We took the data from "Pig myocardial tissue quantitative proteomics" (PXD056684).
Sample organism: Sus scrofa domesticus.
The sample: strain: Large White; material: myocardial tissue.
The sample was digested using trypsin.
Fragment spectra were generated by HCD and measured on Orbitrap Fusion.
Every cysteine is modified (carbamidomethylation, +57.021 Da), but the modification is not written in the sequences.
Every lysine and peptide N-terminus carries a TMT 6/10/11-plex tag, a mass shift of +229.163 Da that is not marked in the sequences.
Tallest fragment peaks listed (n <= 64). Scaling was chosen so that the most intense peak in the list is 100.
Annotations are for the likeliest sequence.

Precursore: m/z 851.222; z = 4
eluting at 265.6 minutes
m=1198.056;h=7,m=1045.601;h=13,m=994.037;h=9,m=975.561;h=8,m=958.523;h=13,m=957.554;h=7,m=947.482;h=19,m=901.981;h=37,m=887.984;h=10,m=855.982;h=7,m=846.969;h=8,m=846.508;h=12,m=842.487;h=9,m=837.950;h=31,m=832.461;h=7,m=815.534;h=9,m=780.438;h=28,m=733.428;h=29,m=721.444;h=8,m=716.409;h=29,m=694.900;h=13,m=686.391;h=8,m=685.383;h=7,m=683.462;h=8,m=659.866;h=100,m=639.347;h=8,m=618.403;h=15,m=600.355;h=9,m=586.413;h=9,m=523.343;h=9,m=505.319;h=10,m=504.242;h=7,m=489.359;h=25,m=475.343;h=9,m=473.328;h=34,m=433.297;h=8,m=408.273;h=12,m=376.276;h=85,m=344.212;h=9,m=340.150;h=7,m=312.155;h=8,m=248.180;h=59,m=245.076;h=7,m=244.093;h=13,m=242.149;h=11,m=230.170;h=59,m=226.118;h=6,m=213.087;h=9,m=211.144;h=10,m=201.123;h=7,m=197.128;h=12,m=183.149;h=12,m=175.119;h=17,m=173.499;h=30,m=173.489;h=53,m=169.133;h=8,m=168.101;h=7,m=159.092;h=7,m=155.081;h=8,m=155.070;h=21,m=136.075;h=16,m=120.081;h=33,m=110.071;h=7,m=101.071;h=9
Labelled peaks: immonium Q 101.071; whole tag 230.170; internal LQ 242.149; internal QD 244.093; internal DE 245.076; y1 376.276; b3++ 408.273; y2 489.359; y3 618.403; b8++ 659.866; b9++ 716.409; y4 733.428; b10++ 780.438; b3 815.534; b11++ 837.950; y5 846.508; prec-NH3++++ 846.969; y13-NH3++ 855.982; b12++ 901.981; y6-NH3 957.554; b13++ 958.523; b14++ 994.037; y7 1045.601
Leading candidate: KLDGETTDLQDQIAELQAQIDELK [secure]
Elemental formula: C139[13C]12H252N33[15N]3O51 | Calculated monoisotopic mass: 3400.8546 Da | Intensity explained: 51% | Cleavages seen: 14 of 23 | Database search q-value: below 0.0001 | Neutral mass: 3400.859 Da | Order not fixed by the main ion series: K1-D3, G4-D8, E15-Q17, A18-Q19